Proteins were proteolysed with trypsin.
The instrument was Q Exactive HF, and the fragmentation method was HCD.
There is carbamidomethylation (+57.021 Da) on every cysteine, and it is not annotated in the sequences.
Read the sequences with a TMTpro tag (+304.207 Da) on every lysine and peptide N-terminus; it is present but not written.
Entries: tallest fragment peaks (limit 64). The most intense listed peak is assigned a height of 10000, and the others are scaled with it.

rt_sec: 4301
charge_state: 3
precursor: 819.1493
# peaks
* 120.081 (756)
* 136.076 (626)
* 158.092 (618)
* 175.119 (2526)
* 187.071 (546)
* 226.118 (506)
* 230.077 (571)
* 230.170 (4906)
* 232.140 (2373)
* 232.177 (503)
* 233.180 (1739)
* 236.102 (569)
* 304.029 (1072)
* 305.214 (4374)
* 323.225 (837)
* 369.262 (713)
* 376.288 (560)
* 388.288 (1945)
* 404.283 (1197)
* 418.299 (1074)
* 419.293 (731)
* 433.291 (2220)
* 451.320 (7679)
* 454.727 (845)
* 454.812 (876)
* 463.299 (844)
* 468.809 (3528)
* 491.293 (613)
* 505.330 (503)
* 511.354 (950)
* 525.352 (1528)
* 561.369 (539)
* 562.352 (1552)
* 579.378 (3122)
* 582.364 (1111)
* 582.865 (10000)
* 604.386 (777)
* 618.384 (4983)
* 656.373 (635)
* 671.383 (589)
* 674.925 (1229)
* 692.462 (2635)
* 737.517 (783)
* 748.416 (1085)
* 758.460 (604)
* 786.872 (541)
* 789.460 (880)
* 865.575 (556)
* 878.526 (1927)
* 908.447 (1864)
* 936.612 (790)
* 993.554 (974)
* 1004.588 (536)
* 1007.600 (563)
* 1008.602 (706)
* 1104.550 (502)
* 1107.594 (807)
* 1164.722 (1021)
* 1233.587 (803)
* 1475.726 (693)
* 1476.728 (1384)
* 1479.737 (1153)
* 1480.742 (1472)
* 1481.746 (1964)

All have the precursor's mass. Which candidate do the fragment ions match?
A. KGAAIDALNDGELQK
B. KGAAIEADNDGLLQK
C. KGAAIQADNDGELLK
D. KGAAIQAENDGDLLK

A, namely KGAAIDALNDGELQK. Tally of matched b and y ions: 18 for A, 10 for B, 8 for C and 8 for D.

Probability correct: 99%
Ion assignments: y1+ +K (451.320) | y2+ +Q (579.378) | y3+ +L (692.462) | y5+ +GE (878.526) | y6+ +D (993.554) | y7+ +N (1107.594) | b1+ +K (737.517) | b1++ (369.262) | b3+ +GA (865.575) | b3++ (433.291) | b4+ +A (936.612) | b4++ (468.809) | b5++ +I (525.352) | b6+ +D (1164.722) | b6++ (582.865) | b7++ +A (618.384) | b8++ +L (674.925) | b10++ +ND (789.460) | y2-H2O+ (561.369) | y2-NH3+ (562.352) | internal DA (187.071) | internal ND (230.077) | tag ion (305.214)